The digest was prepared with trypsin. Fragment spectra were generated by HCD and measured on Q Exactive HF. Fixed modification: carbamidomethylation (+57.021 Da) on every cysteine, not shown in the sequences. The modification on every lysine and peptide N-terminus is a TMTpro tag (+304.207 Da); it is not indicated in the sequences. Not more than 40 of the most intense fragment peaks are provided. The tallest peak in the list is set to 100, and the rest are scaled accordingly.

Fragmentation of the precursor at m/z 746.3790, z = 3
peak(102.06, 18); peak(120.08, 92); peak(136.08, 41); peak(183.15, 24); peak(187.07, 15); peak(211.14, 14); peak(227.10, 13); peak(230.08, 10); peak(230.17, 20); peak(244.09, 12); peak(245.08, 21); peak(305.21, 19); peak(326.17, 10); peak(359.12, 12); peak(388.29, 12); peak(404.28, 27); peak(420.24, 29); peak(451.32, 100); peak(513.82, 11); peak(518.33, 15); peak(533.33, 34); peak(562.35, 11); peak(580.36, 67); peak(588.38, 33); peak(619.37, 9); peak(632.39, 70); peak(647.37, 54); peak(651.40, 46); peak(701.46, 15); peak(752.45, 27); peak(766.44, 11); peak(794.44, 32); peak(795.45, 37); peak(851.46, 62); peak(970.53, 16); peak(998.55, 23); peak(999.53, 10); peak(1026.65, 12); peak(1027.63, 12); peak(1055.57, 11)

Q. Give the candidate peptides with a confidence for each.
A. VNEFGFGGEDETAEK - almost certain, 99%

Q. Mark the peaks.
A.
* 102.06 = Imm-E
* 120.08 = Imm-F
* 187.07 = internal-GE
* 244.09 = internal-NE
* 245.08 = internal-ED
* 305.21 = tag ion
* 359.12 = internal-GGED
* 404.28 = b1
* 451.32 = y1
* 518.33 = b2
* 562.35 = y2-18
* 580.36 = y2
* 619.37 = a3
* 647.37 = b3
* 651.40 = y3
* 752.45 = y4
* 766.44 = a4
* 794.44 = b4
* 851.46 = b5

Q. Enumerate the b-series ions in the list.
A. b1, b2, b3, b4 and b5.